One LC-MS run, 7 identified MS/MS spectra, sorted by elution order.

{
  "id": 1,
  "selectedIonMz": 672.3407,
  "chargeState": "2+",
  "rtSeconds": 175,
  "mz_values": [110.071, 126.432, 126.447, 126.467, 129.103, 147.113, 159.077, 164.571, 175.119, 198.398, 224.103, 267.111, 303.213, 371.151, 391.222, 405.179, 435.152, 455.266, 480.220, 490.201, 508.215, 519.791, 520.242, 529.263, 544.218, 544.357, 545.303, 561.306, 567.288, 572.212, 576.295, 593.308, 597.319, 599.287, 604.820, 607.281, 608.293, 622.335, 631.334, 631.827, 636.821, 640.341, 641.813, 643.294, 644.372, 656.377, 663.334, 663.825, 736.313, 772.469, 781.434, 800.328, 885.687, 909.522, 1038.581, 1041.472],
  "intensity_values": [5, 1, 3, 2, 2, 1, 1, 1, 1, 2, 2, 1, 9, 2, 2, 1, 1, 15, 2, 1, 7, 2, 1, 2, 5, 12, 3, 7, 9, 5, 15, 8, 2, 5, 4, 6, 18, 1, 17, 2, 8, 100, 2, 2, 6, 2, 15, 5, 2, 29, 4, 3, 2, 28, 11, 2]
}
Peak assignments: 147.113 -> y1 +K, 303.213 -> y2 +R, 544.357 -> y4 +QI, 772.469 -> y6 +VE, 909.522 -> y7 +H, 455.266 -> y7(2+), 1038.581 -> y8 +E, 519.791 -> y8(2+), 593.308 -> y9(2+) +M[Oxidation], 636.821 -> y10(2+) +S, 159.077 -> b2 +AS, 435.152 -> b4 +M[Oxidation]E, 572.212 -> b5 +H, 800.328 -> b7 +VE, 1041.472 -> b9 +QI, 599.287 -> b10(2+) +R, 129.103 -> y1-H2O, 656.377 -> y5-NH3, 561.306 -> y9-CH4SO(2+), 604.820 -> y10-CH4SO(2+), 508.215 -> b5-CH4SO, 607.281 -> b6-CH4SO, 544.218 -> a5, 640.341 -> precursor-CH4SO(2+), 663.334 -> precursor-H2O(2+), 663.825 -> precursor-NH3(2+), 267.111 -> EH internal, 110.071 -> H immonium
Possible identities:
- ASM[Oxidation]EHVEQIRK	very high, 99%
Share of listed intensity explained: 74%
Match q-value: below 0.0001
Protein match: inositol-3-phosphate synthase (SMACR_06543, A0A8S8ZXD5)

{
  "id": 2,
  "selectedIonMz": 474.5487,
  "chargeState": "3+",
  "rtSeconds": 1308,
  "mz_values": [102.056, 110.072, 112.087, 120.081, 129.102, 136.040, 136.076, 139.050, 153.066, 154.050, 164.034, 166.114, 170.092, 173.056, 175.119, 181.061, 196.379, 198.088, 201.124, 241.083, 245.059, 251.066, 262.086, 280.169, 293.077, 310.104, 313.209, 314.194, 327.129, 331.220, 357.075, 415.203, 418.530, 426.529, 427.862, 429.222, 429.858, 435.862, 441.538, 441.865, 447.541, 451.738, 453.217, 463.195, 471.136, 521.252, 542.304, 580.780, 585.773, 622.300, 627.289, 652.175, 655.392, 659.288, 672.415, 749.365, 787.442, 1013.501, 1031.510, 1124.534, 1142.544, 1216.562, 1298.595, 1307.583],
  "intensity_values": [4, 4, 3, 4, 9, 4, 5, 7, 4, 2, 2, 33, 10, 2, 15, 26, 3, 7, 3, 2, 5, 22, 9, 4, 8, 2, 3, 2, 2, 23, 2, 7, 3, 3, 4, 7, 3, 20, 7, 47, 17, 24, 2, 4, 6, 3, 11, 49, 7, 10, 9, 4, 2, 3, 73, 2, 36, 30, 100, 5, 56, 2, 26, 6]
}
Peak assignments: 175.119 -> y1 +R, 331.220 -> y2 +R, 166.114 -> y2(2+), 280.169 -> y4(2+) +LD, 672.415 -> y5 +I, 787.442 -> y6 +D, 451.738 -> y7(2+) +D, 1031.510 -> y8 +E, 580.780 -> y9(2+) +E, 1307.583 -> y10 +M[Oxidation], 262.086 -> b2 +NM[Oxidation], 313.209 -> y2-H2O, 314.194 -> y2-NH3, 429.222 -> y3-NH3, 542.304 -> y4-NH3, 655.392 -> y5-NH3, 1013.501 -> y8-H2O, 1142.544 -> y9-H2O, 198.088 -> b2-CH4SO, 245.059 -> b2-NH3, 327.129 -> b3-CH4SO, 453.217 -> precursor-CH4SO(3+), 102.056 -> E immonium, 112.087 -> R-NH3 immonium
Possible identities:
- NM[Oxidation]EEDDILDRR	very high, 99%
Share of listed intensity explained: 62%
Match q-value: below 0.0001
Protein match: Actin cytoskeleton-regulatory complex protein PAN1 (SMACR_05347, A0A8S8ZSI4)

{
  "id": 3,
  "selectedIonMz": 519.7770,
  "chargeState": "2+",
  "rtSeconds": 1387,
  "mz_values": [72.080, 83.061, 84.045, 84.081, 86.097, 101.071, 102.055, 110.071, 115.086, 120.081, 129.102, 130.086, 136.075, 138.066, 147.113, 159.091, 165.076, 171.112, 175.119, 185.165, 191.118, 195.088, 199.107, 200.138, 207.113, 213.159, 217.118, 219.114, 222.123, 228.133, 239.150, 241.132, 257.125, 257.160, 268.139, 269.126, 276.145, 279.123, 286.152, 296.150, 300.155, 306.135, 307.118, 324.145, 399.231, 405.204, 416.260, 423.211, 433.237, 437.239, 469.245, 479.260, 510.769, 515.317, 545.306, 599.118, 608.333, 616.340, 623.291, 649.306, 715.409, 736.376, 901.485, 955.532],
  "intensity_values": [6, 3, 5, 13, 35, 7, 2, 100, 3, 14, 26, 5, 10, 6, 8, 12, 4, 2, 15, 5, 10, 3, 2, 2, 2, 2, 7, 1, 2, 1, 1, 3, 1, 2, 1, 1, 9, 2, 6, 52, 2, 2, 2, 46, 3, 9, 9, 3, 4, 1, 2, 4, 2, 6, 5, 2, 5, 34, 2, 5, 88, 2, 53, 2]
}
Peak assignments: 175.119 -> y1 +R, 416.260 -> y3 +LQ, 545.306 -> y4 +E, 616.340 -> y5 +A, 715.409 -> y6 +V, 901.485 -> y7 +W, 324.145 -> b2 +HW, 423.211 -> b3 +V, 623.291 -> b5 +AE, 736.376 -> b6 +L, 286.152 -> y2-NH3, 399.231 -> y3-NH3, 306.135 -> b2-H2O, 405.204 -> b3-H2O, 296.150 -> a2, 510.769 -> precursor-H2O(2+), 171.112 -> VA internal, 300.155 -> VAE internal, 72.080 -> V immonium, 84.045 -> E-H2O immonium, 86.097 -> L/I immonium, 101.071 -> Q immonium, 102.055 -> E immonium, 110.071 -> H immonium, 159.091 -> W immonium
Possible identities:
- HWVAELQR	very high, 99%
Share of listed intensity explained: 73%
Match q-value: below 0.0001
Protein match: Vacuolar protein sorting-associated protein 21 (SMACR_02172, A0A8S8ZRD8)

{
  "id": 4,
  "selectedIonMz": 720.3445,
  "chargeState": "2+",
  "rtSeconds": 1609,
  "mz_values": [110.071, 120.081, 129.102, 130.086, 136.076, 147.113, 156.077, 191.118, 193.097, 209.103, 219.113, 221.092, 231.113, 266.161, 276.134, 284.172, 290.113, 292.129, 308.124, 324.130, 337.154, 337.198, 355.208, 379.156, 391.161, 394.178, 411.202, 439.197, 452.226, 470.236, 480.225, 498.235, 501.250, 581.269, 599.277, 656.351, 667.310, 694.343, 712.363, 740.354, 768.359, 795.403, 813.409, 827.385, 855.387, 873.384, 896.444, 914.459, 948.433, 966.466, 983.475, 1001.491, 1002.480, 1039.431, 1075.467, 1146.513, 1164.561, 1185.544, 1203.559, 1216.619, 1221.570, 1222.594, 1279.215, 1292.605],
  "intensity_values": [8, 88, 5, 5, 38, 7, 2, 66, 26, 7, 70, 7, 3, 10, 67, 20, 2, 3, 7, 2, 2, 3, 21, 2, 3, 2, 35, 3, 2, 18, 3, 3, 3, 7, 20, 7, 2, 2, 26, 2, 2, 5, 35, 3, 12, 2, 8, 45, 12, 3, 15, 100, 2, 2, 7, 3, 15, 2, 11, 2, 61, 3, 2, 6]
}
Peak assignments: 147.113 -> y1 +K, 284.172 -> y2 +H, 355.208 -> y3 +A, 470.236 -> y4 +D, 599.277 -> y5 +E, 712.363 -> y6 +L, 813.409 -> y7 +T, 914.459 -> y8 +T, 1001.491 -> y9 +S, 501.250 -> y9(2+), 1164.561 -> y10 +Y, 1221.570 -> y11 +G, 1292.605 -> y12 +A, 219.113 -> b2 +FA, 276.134 -> b3 +G, 439.197 -> b4 +Y, 129.102 -> y1-H2O, 130.086 -> y1-NH3, 266.161 -> y2-H2O, 337.198 -> y3-H2O, 452.226 -> y4-H2O, 581.269 -> y5-H2O, 795.403 -> y7-H2O, 896.444 -> y8-H2O, 983.475 -> y9-H2O, 1203.559 -> y11-H2O, 191.118 -> a2, 411.202 -> a4, 193.097 -> GY-CO internal, 209.103 -> AH internal, 221.092 -> GY internal, 290.113 -> GYS-H2O internal, 292.129 -> AGY internal, 308.124 -> GYS internal, 324.130 -> DAH internal, 110.071 -> H immonium, 120.081 -> F immonium, 136.076 -> Y immonium
Possible identities:
- FAGYSTTLEDAHK	very high, 99%
Share of listed intensity explained: 91%
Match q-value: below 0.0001
Protein match: Phosphomevalonate kinase (SMACR_03756, A0A8S8ZFP9)

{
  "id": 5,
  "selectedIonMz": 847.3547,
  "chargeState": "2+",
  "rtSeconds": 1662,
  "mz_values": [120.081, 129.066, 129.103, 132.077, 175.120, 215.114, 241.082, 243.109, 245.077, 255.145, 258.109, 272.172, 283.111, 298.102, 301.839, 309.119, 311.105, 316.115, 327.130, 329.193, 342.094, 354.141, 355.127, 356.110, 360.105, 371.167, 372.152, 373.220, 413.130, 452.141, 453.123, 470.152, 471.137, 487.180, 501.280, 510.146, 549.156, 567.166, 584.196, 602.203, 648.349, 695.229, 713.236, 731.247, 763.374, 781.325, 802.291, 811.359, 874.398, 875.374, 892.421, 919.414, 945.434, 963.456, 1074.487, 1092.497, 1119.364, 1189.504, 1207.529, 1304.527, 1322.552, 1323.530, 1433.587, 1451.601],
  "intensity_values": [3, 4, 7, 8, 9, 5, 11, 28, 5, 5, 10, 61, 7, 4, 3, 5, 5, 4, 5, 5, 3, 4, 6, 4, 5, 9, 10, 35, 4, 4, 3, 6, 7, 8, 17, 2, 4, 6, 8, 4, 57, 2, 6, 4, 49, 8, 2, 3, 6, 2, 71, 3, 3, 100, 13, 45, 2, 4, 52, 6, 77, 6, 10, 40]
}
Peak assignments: 175.120 -> y1 +R, 272.172 -> y2 +P, 373.220 -> y3 +T, 501.280 -> y4 +Q, 648.349 -> y5 +F, 763.374 -> y6 +D, 892.421 -> y7 +E, 963.456 -> y8 +A, 1092.497 -> y9 +E, 1207.529 -> y10 +D, 1322.552 -> y11 +D, 1451.601 -> y12 +E, 243.109 -> b3 +GGQ, 372.152 -> b4 +E, 487.180 -> b5 +D, 602.203 -> b6 +D, 731.247 -> b7 +E, 802.291 -> b8 +A, 255.145 -> y2-NH3, 1074.487 -> y9-H2O, 1189.504 -> y10-H2O, 1433.587 -> y12-H2O, 781.325 -> y13-H2O(2+), 354.141 -> b4-H2O, 355.127 -> b4-NH3, 470.152 -> b5-NH3, 584.196 -> b6-H2O, 713.236 -> b7-H2O, 215.114 -> a3, 245.077 -> ED internal, 258.109 -> QE internal, 298.102 -> DEA-H2O internal, 316.115 -> DEA internal, 342.094 -> EDD-H2O internal, 360.105 -> EDD internal, 120.081 -> F immonium
Possible identities:
- GGQEDDEAEDFQTPR	very high, 99%
Share of listed intensity explained: 85%
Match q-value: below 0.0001
Protein match: Uncharacterized protein (SMACR_00345, A0A8S8ZCJ5)

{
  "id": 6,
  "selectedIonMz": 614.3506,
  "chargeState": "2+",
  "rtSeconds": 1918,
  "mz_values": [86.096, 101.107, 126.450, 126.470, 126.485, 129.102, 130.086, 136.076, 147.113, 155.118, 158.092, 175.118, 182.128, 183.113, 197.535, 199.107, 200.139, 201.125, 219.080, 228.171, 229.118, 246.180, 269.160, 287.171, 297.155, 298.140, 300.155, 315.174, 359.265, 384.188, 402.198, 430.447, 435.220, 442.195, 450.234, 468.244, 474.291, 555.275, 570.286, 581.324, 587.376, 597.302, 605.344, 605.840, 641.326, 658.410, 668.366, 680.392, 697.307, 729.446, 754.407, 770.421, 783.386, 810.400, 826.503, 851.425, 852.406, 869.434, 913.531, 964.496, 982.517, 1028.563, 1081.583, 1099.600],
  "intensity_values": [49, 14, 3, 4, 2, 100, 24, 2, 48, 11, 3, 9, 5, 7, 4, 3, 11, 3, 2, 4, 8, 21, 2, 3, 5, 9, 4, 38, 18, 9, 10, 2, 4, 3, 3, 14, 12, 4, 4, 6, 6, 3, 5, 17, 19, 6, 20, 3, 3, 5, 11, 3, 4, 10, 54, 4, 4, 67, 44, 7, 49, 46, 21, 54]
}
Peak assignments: 147.113 -> y1 +K, 246.180 -> y2 +V, 359.265 -> y3 +L, 474.291 -> y4 +D, 587.376 -> y5 +L, 658.410 -> y6 +A, 729.446 -> y7 +A, 826.503 -> y8 +P, 913.531 -> y9 +S, 1028.563 -> y10 +D, 1099.600 -> y11 +A, 200.139 -> b2 +KA, 402.198 -> b4 +DS, 570.286 -> b6 +PA, 641.326 -> b7 +A, 754.407 -> b8 +L, 869.434 -> b9 +D, 435.220 -> b9(2+), 982.517 -> b10 +L, 1081.583 -> b11 +V, 129.102 -> y1-H2O, 130.086 -> y1-NH3, 228.171 -> y2-H2O, 182.128 -> b2-H2O, 183.113 -> b2-NH3, 297.155 -> b3-H2O, 298.140 -> b3-NH3, 384.188 -> b4-H2O, 851.425 -> b9-H2O, 852.406 -> b9-NH3, 964.496 -> b10-H2O, 101.107 -> a1, 287.171 -> a3, 605.344 -> precursor-H2O(2+), 605.840 -> precursor-NH3(2+), 229.118 -> LD internal, 300.155 -> ALD internal, 468.244 -> PAALD internal, 581.324 -> PAALDL internal, 86.096 -> L/I immonium
Possible identities:
- KADSPAALDLVK	very high, 99%
Share of listed intensity explained: 85%
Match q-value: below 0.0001
Protein match: NmrA-like domain-containing protein (SMACR_07756, A0A8S8ZQV8)

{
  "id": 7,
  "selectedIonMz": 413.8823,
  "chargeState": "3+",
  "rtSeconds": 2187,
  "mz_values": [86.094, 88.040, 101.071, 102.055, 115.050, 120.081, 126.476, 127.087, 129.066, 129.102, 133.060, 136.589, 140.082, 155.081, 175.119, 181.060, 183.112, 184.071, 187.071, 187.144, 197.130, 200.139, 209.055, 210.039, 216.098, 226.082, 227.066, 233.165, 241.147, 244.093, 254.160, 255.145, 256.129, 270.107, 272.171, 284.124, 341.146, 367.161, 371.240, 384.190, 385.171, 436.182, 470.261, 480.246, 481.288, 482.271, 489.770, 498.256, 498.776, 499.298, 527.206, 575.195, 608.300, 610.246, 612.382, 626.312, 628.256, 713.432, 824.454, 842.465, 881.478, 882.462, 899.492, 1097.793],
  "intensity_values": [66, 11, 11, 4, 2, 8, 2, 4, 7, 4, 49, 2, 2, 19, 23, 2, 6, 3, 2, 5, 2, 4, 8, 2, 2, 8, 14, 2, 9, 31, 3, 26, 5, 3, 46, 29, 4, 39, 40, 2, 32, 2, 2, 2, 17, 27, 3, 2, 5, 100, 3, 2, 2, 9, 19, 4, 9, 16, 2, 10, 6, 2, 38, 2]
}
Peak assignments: 175.119 -> y1 +R, 272.171 -> y2 +P, 136.589 -> y2(2+), 371.240 -> y3 +V, 499.298 -> y4 +Q, 612.382 -> y5 +L, 713.432 -> y6 +T, 842.465 -> y7 +E, 899.492 -> y8 +G, 498.776 -> y9(2+) +P, 244.093 -> b2 +DQ, 341.146 -> b3 +P, 527.206 -> b5 +GE, 628.256 -> b6 +T, 254.160 -> y2-H2O, 255.145 -> y2-NH3, 481.288 -> y4-H2O, 482.271 -> y4-NH3, 824.454 -> y7-H2O, 881.478 -> y8-H2O, 882.462 -> y8-NH3, 489.770 -> y9-H2O(2+), 226.082 -> b2-H2O, 227.066 -> b2-NH3, 610.246 -> b6-H2O, 88.040 -> a1, 216.098 -> a2, 127.087 -> PG-CO internal, 155.081 -> PG internal, 187.071 -> GE internal, 284.124 -> PGE internal, 385.171 -> PGET internal, 498.256 -> PGETL internal, 626.312 -> PGETLQ internal, 86.094 -> L/I immonium, 101.071 -> Q immonium, 102.055 -> E immonium
Possible identities:
- DQPGETLQVPR	very high, 99%
Share of listed intensity explained: 78%
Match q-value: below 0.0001
Protein match: K Homology domain-containing protein (SMACR_06322, A0A8S9A2Y0)

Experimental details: This sample is of Sordaria macrospora origin. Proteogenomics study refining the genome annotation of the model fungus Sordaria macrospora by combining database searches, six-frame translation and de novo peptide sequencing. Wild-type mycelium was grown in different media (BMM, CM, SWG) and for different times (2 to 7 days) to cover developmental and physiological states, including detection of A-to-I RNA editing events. Sample conditions: strain: R19027 (wild type); genotype: wild type; genome: PRJNA391581; material: mycelium; time: 7 days; medium: BMM liquid medium; method: trypsin digestion, pH 8. Protein cleavage by trypsin.